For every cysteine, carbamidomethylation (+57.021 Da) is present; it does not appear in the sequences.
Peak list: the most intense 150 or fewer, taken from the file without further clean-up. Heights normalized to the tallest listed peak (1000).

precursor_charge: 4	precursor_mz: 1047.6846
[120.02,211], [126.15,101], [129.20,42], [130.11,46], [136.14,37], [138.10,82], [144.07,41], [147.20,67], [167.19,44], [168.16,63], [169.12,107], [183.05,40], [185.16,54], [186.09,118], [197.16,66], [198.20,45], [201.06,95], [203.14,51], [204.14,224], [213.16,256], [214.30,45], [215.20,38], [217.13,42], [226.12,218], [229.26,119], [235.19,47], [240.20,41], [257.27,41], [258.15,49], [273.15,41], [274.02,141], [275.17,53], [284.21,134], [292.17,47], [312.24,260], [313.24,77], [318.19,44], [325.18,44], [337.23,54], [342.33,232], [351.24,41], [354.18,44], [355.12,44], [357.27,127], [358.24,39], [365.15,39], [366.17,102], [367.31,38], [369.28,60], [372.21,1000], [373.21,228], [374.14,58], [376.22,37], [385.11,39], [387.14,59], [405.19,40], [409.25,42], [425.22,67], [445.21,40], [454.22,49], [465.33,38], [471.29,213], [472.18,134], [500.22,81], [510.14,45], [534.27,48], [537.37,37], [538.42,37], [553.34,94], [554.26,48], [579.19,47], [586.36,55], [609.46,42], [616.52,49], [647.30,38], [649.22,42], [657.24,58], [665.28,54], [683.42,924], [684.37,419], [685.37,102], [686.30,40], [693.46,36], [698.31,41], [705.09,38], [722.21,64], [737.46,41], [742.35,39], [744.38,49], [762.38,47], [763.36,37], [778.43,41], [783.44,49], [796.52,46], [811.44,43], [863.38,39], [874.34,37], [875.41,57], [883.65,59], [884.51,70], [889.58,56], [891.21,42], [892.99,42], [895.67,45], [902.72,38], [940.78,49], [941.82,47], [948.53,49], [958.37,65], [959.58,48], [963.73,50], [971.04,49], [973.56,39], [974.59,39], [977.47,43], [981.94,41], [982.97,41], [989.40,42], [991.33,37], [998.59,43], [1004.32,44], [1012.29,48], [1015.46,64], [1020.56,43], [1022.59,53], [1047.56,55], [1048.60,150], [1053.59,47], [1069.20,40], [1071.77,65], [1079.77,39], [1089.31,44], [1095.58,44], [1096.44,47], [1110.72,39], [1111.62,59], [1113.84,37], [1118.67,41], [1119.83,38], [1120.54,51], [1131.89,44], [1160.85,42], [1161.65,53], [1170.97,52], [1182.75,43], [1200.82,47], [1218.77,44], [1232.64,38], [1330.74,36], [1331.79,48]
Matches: {"VEQPVPDHSELVEDSS[Phospho]PDS[Phospho]EPVDLFS[Phospho]DDSIPDVPQK": "15%", "VEQPVPDHS[Phospho]ELVEDS[Phospho]S[Phospho]PDSEPVDLFSDDSIPDVPQK": "15%", "VEQPVPDHS[Phospho]ELVEDSS[Phospho]PDSEPVDLFS[Phospho]DDSIPDVPQK": "15%", "VEQPVPDHS[Phospho]ELVEDSS[Phospho]PDS[Phospho]EPVDLFSDDSIPDVPQK": "10%", "something else": "45%"}
Peak annotations (first sequence): 120.02 = imm F; 138.10 = y2(2+); 147.20 = y1; 229.26 = b2; 342.33 = y6(2+); 357.27 = b3; 358.24 = b3 iso1; 372.21 = y3; 373.21 = y3 iso1; 454.22 = b4; 471.29 = y4; 553.34 = b5; 586.36 = y5; 683.42 = y6; 684.37 = y6 iso1; 796.52 = y7; 884.51 = b8-18; 998.59 = y9; 1330.74 = b12

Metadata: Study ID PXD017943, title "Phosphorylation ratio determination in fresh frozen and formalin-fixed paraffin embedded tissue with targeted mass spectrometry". Source organism: Homo sapiens. Recorded for this sample: material: fresh frozen brain tissue; clinical group: normal brain. Mass spectrometer: Orbitrap Fusion Lumos. The fragment scans are low resolution (about ±0.5 m/z).